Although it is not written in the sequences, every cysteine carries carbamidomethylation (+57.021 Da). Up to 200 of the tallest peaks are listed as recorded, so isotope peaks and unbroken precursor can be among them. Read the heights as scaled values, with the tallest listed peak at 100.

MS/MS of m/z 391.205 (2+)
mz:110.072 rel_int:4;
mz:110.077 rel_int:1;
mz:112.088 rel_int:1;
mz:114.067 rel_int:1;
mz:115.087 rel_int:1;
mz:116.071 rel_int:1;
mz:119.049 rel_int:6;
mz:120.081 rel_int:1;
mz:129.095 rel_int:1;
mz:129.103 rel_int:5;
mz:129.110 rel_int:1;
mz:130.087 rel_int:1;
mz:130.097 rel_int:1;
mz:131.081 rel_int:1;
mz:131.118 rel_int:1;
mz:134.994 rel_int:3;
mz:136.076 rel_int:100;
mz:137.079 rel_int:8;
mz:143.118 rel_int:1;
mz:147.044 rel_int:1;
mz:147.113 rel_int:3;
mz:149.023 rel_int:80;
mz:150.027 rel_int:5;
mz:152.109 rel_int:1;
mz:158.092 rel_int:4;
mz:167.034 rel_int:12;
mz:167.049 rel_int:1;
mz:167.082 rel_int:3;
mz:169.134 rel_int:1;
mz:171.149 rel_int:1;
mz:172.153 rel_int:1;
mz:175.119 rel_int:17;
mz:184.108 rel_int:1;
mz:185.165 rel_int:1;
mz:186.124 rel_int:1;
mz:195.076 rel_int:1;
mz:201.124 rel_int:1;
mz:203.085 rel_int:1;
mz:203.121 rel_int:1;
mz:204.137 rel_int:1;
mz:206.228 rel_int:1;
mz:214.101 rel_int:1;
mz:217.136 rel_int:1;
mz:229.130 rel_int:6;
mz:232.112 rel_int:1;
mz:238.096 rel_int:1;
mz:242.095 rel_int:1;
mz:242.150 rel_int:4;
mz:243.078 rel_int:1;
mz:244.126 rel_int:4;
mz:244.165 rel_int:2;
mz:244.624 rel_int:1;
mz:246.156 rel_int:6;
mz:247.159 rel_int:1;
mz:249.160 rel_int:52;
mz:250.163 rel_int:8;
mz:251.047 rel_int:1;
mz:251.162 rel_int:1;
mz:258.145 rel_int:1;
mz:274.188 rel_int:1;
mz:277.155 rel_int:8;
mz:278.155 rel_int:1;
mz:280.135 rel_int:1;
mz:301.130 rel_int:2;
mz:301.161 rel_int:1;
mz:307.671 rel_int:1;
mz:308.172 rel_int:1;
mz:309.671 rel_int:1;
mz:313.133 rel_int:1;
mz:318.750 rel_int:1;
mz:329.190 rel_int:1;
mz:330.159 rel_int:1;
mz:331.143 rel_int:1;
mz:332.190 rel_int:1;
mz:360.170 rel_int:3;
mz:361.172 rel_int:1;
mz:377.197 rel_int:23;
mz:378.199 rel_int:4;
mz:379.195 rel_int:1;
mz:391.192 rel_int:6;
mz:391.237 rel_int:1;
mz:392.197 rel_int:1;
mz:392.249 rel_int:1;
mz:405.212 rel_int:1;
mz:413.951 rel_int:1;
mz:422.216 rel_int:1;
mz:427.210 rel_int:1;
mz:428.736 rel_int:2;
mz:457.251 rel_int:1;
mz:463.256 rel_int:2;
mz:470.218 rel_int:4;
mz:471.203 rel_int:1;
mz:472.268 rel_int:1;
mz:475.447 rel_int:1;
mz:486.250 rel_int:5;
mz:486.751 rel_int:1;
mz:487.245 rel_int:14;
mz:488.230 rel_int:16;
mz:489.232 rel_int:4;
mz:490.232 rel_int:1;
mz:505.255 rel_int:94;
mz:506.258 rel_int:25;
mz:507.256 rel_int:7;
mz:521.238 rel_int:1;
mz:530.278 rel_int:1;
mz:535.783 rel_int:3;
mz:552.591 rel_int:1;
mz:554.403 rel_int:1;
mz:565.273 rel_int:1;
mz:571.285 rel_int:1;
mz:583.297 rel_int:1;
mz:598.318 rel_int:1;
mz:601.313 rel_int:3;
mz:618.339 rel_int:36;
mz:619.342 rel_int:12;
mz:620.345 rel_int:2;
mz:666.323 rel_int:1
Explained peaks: 112.088 = imm R-NH3 | 136.076 = imm Y | 137.079 = imm Y 13C | 158.092 = y1-NH3 | 175.119 = y1 | 203.085 = internal MA | 229.130 = y2-NH3 | 242.150 = internal LQ | 246.156 = y2 | 247.159 = y2 13C | 249.160 = a2 | 250.163 = a2 13C | 277.155 = b2 | 278.155 = b2 13C | 301.161 = y5-NH3^2 | 309.671 = y5^2 | 331.143 = internal QMA | 360.170 = y3-NH3 | 361.172 = y3-NH3 13C | 377.197 = y3 | 378.199 = y3 13C | 405.212 = b3 | 487.245 = y4-H2O | 488.230 = y4-NH3 | 489.232 = y4-NH3 13C | 490.232 = y4-NH3 13C2 | 505.255 = y4 | 506.258 = y4 13C | 507.256 = y4 13C2 | 601.313 = y5-NH3 | 618.339 = y5 | 619.342 = y5 13C | 620.345 = y5 13C2
Peptide matches: {"YLQMAR": "99%"}
Elemental formula: C34H56N10O9S
Cleavages seen: 5 of 5
From protein: Clathrin heavy chain 1 (CLTC, Q00610)
Location: 1156-1161

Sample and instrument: organism=Homo sapiens. Digestion was done with trypsin. Fragmentation = HCD.